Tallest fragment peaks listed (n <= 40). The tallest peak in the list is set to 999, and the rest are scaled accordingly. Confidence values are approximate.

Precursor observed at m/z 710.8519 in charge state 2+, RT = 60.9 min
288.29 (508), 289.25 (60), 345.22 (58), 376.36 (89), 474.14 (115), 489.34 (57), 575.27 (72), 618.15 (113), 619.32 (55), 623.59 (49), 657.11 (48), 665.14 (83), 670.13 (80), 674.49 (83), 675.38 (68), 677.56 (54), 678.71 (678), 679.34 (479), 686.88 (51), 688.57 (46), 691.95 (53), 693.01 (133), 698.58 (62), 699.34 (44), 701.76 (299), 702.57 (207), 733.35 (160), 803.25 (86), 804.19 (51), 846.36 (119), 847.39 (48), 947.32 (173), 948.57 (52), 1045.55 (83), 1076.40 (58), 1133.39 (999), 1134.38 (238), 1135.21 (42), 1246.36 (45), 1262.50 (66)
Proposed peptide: [TMT6plex]-DIC[Carbamidomethyl]EAEADIR
Confidence: near certain, 99%
Monoisotopic mass: 1419.6867 Da | Error: +1.8 ppm | Explained intensity: 50% | Bonds covered: 6 of 9 | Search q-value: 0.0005 | Protein: Armadillo repeat containing, X-linked 4 (Armcx4, E9PWM3) | Protein's organism: Mus musculus | Measured neutral mass: 1419.689 Da | Order not fixed by the main ion series: I2-C3, A5-E6, A7-D8
Fragment assignments: 288.29 (y_2) | 345.22 (b_1) | 474.14 (y_4) | 618.15 (b_3) | 619.32 (b_3 M+1) | 657.11 (y_6-NH3) | 674.49 (y_6) | 701.76 (prec-H2O++) | 803.25 (y_7) | 804.19 (y_7 M+1) | 947.32 (b_6) | 1076.40 (y_9) | 1133.39 (b_8) | 1134.38 (b_8 M+1) | 1246.36 (b_9)

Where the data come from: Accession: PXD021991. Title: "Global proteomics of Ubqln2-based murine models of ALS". Species listed for the study: Homo sapiens and Mus musculus. Sample conditions: material: hippocampus; tmt channels: Ubqln2 knockout and wild type littermates mixed; method: TMT10-plex SPS-MS3, Orbitrap Fusion; fraction: 4. Digestion protease: trypsin. Fragmentation by CID. Expect fragment mass errors of up to 0.5 m/z.